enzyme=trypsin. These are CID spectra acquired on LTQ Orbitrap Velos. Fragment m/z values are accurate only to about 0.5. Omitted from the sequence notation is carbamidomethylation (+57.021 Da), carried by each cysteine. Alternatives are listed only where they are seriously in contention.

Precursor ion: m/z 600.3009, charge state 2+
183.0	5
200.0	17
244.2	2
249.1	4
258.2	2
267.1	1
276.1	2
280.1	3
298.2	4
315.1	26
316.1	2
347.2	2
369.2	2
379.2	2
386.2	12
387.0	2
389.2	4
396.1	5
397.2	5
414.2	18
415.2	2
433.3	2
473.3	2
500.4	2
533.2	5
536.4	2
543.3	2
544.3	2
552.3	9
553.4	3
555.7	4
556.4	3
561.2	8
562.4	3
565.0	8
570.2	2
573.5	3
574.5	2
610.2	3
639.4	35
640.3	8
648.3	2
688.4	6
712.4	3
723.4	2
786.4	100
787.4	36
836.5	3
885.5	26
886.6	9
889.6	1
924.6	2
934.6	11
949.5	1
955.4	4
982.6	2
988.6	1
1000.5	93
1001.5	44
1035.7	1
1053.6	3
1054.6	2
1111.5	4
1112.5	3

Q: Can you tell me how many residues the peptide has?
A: Peptide length = 10 residues.

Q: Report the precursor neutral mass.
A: Subtract 1.00728 from the m/z and multiply the result by 2: 1198.587 Da.

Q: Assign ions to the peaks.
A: y2 276.1, y3 389.2, y4 552.3, y5 639.4, y6 786.4, y7 885.5, y8 1000.5, y9++ 565.0, b2 200.0, b3 315.1, b4 414.2, b5 561.2, b6 648.3, b9 1053.6, y9-NH3 1111.5, b2-NH3 183.0, b3-NH3 298.2, b4-H2O 396.1, b4-NH3 397.2, b5-H2O 543.3, a4 386.2, b4 iso1 415.2, y4 iso1 553.4, b5 iso1 562.4, y5 iso1 640.3, y6 iso1 787.4, y7 iso1 886.6, y8 iso1 1001.5, b9 iso1 1054.6, y9-NH3 iso1 1112.5

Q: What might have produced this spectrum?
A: AQDVFSYLEK [high]